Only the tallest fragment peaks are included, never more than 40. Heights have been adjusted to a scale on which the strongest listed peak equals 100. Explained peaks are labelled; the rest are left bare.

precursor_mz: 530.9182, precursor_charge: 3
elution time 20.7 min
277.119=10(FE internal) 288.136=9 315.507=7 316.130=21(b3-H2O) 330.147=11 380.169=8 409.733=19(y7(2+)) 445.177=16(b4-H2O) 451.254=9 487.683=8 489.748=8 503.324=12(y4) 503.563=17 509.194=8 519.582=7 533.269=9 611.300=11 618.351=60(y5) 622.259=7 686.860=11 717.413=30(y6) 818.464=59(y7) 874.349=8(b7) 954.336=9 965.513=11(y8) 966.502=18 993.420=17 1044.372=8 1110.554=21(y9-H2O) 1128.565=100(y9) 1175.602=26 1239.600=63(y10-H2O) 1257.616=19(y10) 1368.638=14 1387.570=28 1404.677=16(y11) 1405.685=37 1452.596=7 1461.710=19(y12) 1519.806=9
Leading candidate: EGFEYM[Oxidation]TVDDLKK
Estimated probability: 99%
Modified residues: oxidation on M6; Elemental formula: C70H107N15O25S; Share of listed intensity explained: 62%; Observed mass: 1589.733 Da

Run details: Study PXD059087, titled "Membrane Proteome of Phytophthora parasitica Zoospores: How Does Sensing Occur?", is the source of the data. Organism: Phytophthora nicotianae. Flagella and cell bodies separated, membrane proteins enriched (Mem-PER kit), SDS-PAGE gel bands trypsin-digested, C18 desalted; nanoElute C18 Aurora column, timsTOF Pro, positive DDA-PASEF, PEAKS label-free quantification. Sample details: material: zoospore flagella membrane fraction; time: zoospore stage; medium: V8 liquid medium, then 2% water agar for 7 days, zoospores released in water; extract: membrane-enriched (Mem-PER), SDS-PAGE gel band in-gel tryptic digest. Proteins were subjected to digestion with trypsin. Run on timsTOF Pro.